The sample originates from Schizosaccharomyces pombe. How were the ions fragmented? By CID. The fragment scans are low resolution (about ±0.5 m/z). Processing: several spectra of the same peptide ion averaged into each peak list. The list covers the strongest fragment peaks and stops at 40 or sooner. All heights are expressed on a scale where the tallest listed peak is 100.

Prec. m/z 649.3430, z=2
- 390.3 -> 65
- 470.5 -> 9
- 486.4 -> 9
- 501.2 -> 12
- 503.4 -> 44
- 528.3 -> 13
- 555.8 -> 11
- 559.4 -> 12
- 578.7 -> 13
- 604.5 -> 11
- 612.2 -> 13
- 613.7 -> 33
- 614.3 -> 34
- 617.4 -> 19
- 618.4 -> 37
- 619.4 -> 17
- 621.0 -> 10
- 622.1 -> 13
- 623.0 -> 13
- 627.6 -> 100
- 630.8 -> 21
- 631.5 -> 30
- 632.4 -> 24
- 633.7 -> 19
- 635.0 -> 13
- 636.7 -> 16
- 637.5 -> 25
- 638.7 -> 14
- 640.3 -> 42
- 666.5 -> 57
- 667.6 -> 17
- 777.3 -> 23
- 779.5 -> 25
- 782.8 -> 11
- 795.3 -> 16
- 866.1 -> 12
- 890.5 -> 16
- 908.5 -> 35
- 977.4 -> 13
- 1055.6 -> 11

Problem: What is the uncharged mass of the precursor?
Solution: 1296.671 Da, where the mass equals 2 times (m/z − 1.00728).

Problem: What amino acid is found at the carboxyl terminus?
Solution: Arginine, i.e. R.

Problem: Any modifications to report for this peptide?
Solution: No.

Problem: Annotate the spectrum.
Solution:
- 503.4: y4
- 666.5: y5 +Y
- 779.5: y6 +L
- 908.5: y7 +E
- 1055.6: y8 +F
- 528.3: y8 2+
- 501.2: b4-H2O
- 614.3: b5-H2O
- 390.3: y3 or b3
- 890.5: b7-H2O or y7-H2O
- 640.3: precursor-H2O 2+
- 667.6: y5 isotope

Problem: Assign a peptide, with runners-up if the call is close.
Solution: ELFELYLSQR 99%

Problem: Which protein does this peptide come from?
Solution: Structural maintenance of chromosomes protein 6 (smc6, P53692), residues 992 to 1001.

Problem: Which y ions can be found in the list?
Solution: y4, y5, y6, y7 and y8.